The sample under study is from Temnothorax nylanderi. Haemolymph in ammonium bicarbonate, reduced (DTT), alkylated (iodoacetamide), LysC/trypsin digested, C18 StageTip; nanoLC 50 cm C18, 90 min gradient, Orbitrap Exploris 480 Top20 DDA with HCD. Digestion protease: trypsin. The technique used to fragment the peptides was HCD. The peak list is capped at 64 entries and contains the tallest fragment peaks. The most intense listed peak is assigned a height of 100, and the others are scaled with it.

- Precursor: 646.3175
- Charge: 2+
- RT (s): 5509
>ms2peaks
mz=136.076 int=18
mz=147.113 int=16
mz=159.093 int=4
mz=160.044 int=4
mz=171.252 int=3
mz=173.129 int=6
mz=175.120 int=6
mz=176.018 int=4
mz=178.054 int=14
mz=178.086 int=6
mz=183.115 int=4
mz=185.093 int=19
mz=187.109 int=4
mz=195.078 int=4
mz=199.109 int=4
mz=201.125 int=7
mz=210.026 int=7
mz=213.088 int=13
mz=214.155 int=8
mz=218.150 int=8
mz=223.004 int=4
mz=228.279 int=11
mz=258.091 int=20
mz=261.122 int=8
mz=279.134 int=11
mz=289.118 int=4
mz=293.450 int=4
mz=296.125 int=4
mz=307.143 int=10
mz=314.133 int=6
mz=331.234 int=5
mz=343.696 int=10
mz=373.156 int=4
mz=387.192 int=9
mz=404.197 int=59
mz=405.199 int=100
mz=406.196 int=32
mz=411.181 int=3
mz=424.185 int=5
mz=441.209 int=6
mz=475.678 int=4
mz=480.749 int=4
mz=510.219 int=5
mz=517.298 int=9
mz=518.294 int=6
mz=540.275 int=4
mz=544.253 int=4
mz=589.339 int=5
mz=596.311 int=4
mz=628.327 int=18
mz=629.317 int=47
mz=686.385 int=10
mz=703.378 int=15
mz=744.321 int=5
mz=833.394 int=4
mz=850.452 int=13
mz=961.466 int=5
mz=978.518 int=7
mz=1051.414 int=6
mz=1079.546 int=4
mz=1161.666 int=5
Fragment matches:
mz,ion
147.113,y1
218.150,y2
331.234,y3
517.298,y5
703.378,y6
850.452,y7
978.518,y8
1079.546,y9
540.275,y9^2+
213.088,b2
314.133,b3
201.125,y2-17
961.466,y8-17
480.749,y8-18^2+
195.078,b2-18
296.125,b3-18
424.185,b4-18
185.093,a2
159.093,imm(W)
Sequences that fit:
- DPTQFWGEIAK [90%]
Elemental formula: C60H86N14O18 | Monoisotopic mass: 1290.6245 Da | Cleavages seen: 8 of 10 | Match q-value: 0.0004 | Neutral mass: 1290.620 Da